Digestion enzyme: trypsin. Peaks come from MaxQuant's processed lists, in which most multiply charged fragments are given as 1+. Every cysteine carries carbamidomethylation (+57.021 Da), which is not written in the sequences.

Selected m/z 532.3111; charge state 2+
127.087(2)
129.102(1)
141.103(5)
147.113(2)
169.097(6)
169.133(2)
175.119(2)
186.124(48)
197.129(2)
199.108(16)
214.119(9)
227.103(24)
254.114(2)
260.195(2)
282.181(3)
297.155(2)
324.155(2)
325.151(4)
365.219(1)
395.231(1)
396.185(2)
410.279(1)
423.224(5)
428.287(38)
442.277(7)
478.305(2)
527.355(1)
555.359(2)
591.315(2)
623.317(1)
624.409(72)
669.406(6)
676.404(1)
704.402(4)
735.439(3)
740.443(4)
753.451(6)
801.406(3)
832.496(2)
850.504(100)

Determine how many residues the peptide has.
Peptide length = 10 residues.

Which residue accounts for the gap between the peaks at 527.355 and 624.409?
A residue mass of 97.053, that of proline (P), matches the observed gap of 97.054.

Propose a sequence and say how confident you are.
NVPEPVPALK - secure, 99%

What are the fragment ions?
850.504 y8, 624.409 y6, 186.124 a2, 428.287 y4, 227.103 internal PE, 199.108 internal PE-28, 214.119 b2, 169.097 internal PA, 753.451 y7, 423.224 internal VPEP, 141.103 internal PA-28, 735.439 y7-18, 282.181 internal PAL, 147.113 y1, 478.305 internal PVPAL, 591.315 internal PEPVPA, 324.155 internal PEP, 169.133 internal VP-28, 260.195 y2, 832.496 y8-18, 197.129 internal VP, 365.219 internal PVPA, 129.102 y1-18, 527.355 y5, 410.279 y4-18

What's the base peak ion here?
The ion at m/z 850.504 is y8, corresponding to the last 8 residues (PEPVPALK), charge 1+.

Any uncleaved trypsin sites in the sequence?
It has none.